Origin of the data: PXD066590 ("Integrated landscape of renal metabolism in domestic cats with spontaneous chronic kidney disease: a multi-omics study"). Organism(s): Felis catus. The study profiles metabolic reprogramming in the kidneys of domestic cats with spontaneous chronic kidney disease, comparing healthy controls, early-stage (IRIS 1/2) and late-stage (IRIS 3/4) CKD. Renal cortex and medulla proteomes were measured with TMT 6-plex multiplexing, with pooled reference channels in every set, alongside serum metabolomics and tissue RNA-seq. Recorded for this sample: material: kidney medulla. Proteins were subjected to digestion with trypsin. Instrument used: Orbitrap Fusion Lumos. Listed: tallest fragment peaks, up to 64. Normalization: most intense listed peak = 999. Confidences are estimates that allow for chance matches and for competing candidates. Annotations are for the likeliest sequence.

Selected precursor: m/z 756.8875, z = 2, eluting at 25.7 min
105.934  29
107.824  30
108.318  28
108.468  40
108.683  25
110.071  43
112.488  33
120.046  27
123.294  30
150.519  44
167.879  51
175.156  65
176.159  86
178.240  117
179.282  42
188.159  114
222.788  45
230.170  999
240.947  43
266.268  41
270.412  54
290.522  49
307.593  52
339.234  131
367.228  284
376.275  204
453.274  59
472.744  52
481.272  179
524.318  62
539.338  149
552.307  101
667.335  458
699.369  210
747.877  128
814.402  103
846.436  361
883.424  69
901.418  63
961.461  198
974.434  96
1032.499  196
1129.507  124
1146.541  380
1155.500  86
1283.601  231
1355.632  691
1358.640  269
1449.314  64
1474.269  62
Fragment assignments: y1 = 376.28 | y2 = 539.34 | y3 = 699.37 | y4 = 846.44 | y5 = 961.46 | y6 = 1032.50 | y7 = 1146.54 | b1 = 367.23 | b2 = 481.27 | b3 = 552.31 | b4 = 667.34 | b5 = 814.40 | b6 = 974.43 | y7-NH3 = 1129.51 | a1 = 339.23 | a2 = 453.27 | a3 = 524.32 | precursor-H2O++ = 747.88 | immonium H = 110.07 | tag ion = 230.17
Sequences that fit:
1) [TMT6plex]-HNADFC[Carbamidomethyl]YK[TMT6plex], 99%
Formula: C62[13C]8H103N15[15N]2O18S
Calculated mass: 1511.7597 Da
Matched intensity: 63%
Bonds covered: 7 of 7
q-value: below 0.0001
Observed mass: 1511.760 Da
Order taken from the database: none